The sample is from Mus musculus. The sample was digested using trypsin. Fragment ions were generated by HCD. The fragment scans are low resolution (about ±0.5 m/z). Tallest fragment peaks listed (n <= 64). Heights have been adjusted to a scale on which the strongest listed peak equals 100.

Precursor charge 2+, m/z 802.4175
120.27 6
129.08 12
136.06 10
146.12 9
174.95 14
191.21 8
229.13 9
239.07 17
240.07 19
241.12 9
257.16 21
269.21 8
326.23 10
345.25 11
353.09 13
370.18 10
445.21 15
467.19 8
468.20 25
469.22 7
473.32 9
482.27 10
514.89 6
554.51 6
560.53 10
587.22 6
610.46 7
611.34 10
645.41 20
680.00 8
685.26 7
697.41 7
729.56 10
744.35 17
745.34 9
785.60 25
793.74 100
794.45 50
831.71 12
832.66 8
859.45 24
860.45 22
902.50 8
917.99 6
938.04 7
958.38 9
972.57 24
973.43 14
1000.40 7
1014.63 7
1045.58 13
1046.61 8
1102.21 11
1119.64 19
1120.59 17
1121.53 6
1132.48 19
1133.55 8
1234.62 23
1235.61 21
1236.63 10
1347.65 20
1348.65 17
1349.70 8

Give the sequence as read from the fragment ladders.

The precursor is at m/z 802.4175, its charge is 2+, and its neutral mass is 1602.820 Da.

y series, reading in from the C-terminus, initial value water plus a proton (19.018):
y ion 345.25: +326.23 = possibly Y + Y
y ion 482.27: +137.02 = H
y ion 645.41: +163.14 = Y
y ion 744.35: +98.94 = V
y ion 859.45: +115.10 = D
y ion 972.57: +113.12 = L/I
y ion 1119.64: +147.07 = F
y ion 1234.62: +114.98 = D
y ion 1347.65: +113.03 = L/I
Step from the final y ion to the whole peptide (MH+): 256.18 = possibly K/Q + K/Q

Stepping through the b ions from the N-terminus, beginning from a proton (1.007):
b2 257.16: +256.15 = possibly K/Q + K/Q
b3 370.18: +113.02 = L/I
b ion 860.45: +490.27 = a stretch that the mass alone does not identify

Combined: <gap 256.15>LDFLDVYH<gap 326.23>. These steps give only the mass of each gap. Read L as L or I.

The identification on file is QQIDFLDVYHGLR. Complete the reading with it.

- QQ: calculated 256.117, observed 256.15
- GLR: calculated 326.207, observed 326.23
Calculated mass 1602.815 Da; observed 1602.820 Da.

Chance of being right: 99%
Assigned peaks:
  120.27 F immonium
  136.06 Y immonium
  229.13 a2
  239.07 b2-H2O
  240.07 b2-NH3
  257.16 b2
  345.25 y3
  370.18 b3
  467.19 b4-H2O
  468.20 b4-NH3
  469.22 b4-NH3 isotope
  482.27 y4
  560.53 y9++
  645.41 y5
  729.56 y12-H2O++
  744.35 y6
  793.74 precursor-H2O++
  859.45 y7
  860.45 b7
  972.57 y8
  973.43 y8 isotope
  1119.64 y9
  1120.59 y9 isotope
  1234.62 y10
  1235.61 y10 isotope
  1347.65 y11
  1348.65 y11 isotope